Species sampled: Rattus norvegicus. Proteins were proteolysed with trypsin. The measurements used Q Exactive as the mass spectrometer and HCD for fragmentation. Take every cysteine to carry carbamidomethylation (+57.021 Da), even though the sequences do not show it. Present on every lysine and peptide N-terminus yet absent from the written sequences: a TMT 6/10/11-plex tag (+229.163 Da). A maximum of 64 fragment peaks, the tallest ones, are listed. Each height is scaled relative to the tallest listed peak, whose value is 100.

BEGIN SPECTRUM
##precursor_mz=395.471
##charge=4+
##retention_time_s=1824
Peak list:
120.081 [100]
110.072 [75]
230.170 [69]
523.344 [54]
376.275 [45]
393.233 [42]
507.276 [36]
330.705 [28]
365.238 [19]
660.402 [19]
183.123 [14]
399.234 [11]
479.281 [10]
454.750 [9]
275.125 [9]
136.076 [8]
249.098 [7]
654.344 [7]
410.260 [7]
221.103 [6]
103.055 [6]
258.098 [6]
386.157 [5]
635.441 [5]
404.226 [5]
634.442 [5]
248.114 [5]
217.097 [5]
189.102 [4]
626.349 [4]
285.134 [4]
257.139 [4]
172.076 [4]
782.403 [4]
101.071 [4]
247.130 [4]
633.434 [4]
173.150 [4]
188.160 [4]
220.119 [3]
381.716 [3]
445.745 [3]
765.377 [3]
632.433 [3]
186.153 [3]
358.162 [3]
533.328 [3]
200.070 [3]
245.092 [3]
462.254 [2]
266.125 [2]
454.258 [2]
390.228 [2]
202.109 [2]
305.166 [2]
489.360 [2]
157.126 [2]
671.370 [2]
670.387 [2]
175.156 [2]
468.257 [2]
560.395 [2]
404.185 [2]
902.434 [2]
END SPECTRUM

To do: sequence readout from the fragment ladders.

Precursor m/z = 395.471, charge = 4+, neutral mass = 1577.855 Da.

For the y series, read from the C-terminus and start from water plus a proton (19.018):
y1 376.275: +357.257 = K(+229.16)
y2 523.344: +147.069 = F
y3 660.402: +137.058 = H
Spacing between the final y ion and MH+: 918.46 = a gap, left open

b ladder, starting at 1.007 for a proton, read from the N-terminus:
b1 393.233: +392.226 = Y with the terminal +229.16
b2 507.276: +114.043 = N
b3 654.344: +147.068 = F
b4 782.403: +128.059 = Q

The complement of y 660.402 lies 137.06 from b 782.403: H

The peptide matched here is YNFQHHFK; its mass is calculated as 1577.851 Da.

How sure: 0.99
Peaks accounted for: 101.071 (Imm-Q); 110.072 (Imm-H); 120.081 (Imm-F); 136.076 (Imm-Y); 230.170 (intact tag); 247.130 (HH-CO internal); 257.139 (HF-CO internal); 266.125 (QH internal); 275.125 (HH internal); 285.134 (HF internal); 330.705 (y3 2+); 365.238 (a1); 376.275 (y1); 393.233 (b1); 399.234 (y4 2+); 454.750 (y5-NH3 2+); 479.281 (a2); 507.276 (b2); 523.344 (y2); 626.349 (a3); 654.344 (b3); 660.402 (y3); 765.377 (b4-NH3); 782.403 (b4); 902.434 (b5-NH3)